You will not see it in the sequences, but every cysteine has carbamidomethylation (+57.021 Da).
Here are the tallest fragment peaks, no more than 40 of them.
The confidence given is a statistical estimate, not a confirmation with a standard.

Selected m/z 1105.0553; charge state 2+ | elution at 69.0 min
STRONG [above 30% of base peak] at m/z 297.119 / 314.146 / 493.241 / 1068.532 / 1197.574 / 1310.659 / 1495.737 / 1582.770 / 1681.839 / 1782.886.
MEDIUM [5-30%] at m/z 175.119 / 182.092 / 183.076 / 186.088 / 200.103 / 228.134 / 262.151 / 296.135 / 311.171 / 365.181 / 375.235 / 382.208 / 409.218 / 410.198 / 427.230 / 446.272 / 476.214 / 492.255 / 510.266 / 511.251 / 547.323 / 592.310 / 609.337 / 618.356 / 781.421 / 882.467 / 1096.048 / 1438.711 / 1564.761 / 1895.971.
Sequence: QANLTVSGQLEGETYATALSR (99%)
Modifications: none; Elemental formula: C93H153N27O35; Precursor mass error: -2.8 ppm; Cleavages seen: 18 of 20; Protein's organism: Treponema denticola; Measured neutral mass: 2208.096 Da
Fragment assignments:
- 175.119: y1
- 262.151: y2
- 375.235: y3
- 446.272: y4
- 547.323: y5
- 618.356: y6
- 781.421: y7
- 882.467: y8
- 1068.532: y10
- 1197.574: y11
- 1310.659: y12
- 1438.711: y13
- 1495.737: y14
- 1582.770: y15
- 1681.839: y16
- 1782.886: y17
- 1895.971: y18
- 200.103: b2
- 314.146: b3
- 427.230: b4
- 1564.761: y15-H2O
- 182.092: b2-H2O
- 183.076: b2-NH3
- 296.135: b3-H2O
- 297.119: b3-NH3
- 409.218: b4-H2O
- 410.198: b4-NH3
- 510.266: b5-H2O
- 511.251: b5-NH3
- 609.337: b6-H2O
- 1096.048: prec-H2O²⁺
- 186.088: int(AN)
- 228.134: int(NL)

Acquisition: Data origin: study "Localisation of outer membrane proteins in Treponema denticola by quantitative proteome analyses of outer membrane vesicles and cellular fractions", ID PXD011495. The origin of the sample is Treponema denticola ATCC 35405. Sample details: strain: ATCC 35405. The peptides come from proteins digested with trypsin. MS instrument: Q Exactive.